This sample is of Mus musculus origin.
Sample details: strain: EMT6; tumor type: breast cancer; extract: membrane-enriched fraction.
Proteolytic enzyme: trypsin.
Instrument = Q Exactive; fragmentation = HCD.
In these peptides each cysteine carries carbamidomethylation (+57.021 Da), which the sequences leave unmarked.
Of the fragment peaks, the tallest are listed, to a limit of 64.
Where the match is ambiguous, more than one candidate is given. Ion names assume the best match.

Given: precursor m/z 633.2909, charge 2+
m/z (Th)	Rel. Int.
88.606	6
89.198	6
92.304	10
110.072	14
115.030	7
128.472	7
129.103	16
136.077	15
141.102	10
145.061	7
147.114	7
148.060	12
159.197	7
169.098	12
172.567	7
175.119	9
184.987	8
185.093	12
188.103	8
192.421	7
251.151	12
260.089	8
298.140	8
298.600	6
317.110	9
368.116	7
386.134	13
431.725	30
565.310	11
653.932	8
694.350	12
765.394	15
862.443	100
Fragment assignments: 175.119 y1, 565.310 y4, 694.350 y5, 765.394 y6, 862.443 y7, 431.725 y7^2, 145.061 b2, 386.134 b5-H2O, 141.102 internal-PA-CO, 169.098 internal-PA, 260.089 internal-SGD, 298.140 internal-PAE, 317.110 internal-GSGD, 136.077 imm Y
Likeliest peptide: SGSGDPAEYNLR
Assignment confidence: 99%
Modified residues: none; Monoisotopic mass: 1264.5684 Da; Precursor mass error: -0.9 ppm; Bonds covered: 6 of 11; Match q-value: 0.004